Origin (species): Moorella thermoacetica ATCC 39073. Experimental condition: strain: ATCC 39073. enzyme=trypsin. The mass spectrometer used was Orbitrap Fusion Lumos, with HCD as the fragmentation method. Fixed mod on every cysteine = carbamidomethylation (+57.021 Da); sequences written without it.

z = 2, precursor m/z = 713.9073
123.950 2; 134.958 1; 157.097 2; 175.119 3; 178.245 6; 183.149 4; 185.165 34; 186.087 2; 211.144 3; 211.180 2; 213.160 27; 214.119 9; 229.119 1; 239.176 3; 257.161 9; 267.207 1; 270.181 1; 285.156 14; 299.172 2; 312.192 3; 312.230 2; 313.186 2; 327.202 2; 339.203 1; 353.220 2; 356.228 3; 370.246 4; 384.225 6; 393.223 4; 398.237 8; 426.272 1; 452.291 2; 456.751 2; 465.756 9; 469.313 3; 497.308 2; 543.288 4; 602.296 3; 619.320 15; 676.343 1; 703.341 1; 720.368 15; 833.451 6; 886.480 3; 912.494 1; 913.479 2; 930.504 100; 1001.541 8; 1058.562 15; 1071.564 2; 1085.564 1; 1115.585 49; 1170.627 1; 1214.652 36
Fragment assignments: [(175.119, "y(1) +R"), (393.223, "y(3) +FA"), (619.320, "y(5) +PE"), (720.368, "y(6) +T"), (833.451, "y(7) +I"), (930.504, "y(8) +P"), (465.756, "y(8)++"), (1001.541, "y(9) +A"), (1058.562, "y(10) +G"), (1115.585, "y(11) +G"), (1214.652, "y(12) +V"), (213.160, "b(2) +VI"), (312.230, "b(3) +V"), (426.272, "b(5) +GG"), (497.308, "b(6) +A"), (602.296, "y(5)-NH3"), (703.341, "y(6)-NH3"), (912.494, "y(8)-H2O"), (913.479, "y(8)-NH3"), (456.751, "y(8)-H2O++"), (185.165, "a(2)"), (469.313, "a(6)"), (157.097, "int(VG)"), (183.149, "int(PI-CO)"), (186.087, "int(GGA)"), (211.144, "int(PI)"), (214.119, "int(VGG)"), (270.181, "int(IVG)"), (285.156, "int(VGGA)"), (312.192, "int(PIT)"), (327.202, "int(IVGG)"), (339.203, "int(GAPI)")]
Best hit: VIVGGAPITPEFAR - confident
PTMs: none | Mass error: +1.4 ppm | Share of listed intensity explained: 85% | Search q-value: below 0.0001 | Residues whose order the peaks leave open: V1-I2, P10-E11, F12-A13